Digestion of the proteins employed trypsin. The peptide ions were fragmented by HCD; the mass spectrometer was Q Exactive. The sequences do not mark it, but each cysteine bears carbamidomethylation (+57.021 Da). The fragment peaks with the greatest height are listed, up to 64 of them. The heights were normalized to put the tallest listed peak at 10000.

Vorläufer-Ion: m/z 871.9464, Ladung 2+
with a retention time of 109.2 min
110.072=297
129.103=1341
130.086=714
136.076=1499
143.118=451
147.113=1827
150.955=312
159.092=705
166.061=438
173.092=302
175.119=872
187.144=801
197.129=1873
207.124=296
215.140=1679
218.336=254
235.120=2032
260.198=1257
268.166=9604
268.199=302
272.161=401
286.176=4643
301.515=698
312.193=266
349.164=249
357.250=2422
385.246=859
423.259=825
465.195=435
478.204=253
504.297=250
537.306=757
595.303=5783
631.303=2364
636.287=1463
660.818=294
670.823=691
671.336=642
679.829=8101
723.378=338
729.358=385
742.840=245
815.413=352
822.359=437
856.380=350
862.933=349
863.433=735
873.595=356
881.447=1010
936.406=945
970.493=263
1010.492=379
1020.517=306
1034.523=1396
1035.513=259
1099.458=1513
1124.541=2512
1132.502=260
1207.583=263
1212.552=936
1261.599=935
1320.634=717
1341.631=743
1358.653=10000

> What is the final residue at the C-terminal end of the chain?
Lysine (K)

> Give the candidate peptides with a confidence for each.
* ITAVPHNESAWNYLK (confident, 99%)

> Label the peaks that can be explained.
110.072 immonium H; 129.103 y1-H2O; 130.086 y1-NH3; 136.076 immonium Y; 147.113 y1; 159.092 immonium W; 173.092 int. TA; 187.144 a2; 197.129 b2-H2O; 207.124 int. PH-CO; 215.140 b2; 235.120 int. PH; 260.198 y2; 268.166 b3-H2O; 272.161 int. TAV; 286.176 b3; 349.164 int. PHN; 357.250 a4; 385.246 b4; 423.259 y3; 478.204 int. PHNE; 537.306 y4; 631.303 y10^2+; 660.818 b12^2+; 670.823 y11-H2O^2+; 679.829 y11^2+; 723.378 y5; 729.358 y12^2+; 815.413 y14^2+; 862.933 parent-H2O^2+; 863.433 parent-NH3^2+; 881.447 y7; 1010.492 y8; 1020.517 b10; 1124.541 y9; 1261.599 y10; 1320.634 b12; 1341.631 y11-NH3; 1358.653 y11